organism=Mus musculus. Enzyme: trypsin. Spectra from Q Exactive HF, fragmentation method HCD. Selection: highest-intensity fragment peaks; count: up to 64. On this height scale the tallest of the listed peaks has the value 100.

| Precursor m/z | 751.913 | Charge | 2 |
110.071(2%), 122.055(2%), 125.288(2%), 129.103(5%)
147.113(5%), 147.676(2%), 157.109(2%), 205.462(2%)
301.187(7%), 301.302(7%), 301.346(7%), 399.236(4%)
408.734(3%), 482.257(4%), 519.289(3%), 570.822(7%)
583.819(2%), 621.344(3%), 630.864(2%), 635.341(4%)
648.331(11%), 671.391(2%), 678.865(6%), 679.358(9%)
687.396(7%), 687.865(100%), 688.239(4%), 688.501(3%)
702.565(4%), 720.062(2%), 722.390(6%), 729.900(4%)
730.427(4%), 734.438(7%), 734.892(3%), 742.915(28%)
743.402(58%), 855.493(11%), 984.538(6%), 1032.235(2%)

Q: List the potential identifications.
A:
  RLETLLEERESK (99%)

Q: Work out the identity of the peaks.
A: 147.113: y1 | 519.289: y4 | 648.331: y5 | 399.236: b3 | 855.493: b7 | 984.538: b8 | 570.822: b9 2+ | 635.341: b10 2+ | 678.865: b11 2+ | 129.103: y1-H2O | 742.915: precursor-H2O 2+ | 743.402: precursor-NH3 2+

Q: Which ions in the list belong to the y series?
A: y1, y4 and y5.

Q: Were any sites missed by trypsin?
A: 2; cleavage was missed after R1 and R9.

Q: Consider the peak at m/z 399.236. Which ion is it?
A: The ion at m/z 399.236 is b3, corresponding to the first 3 residues (RLE), charge 1+.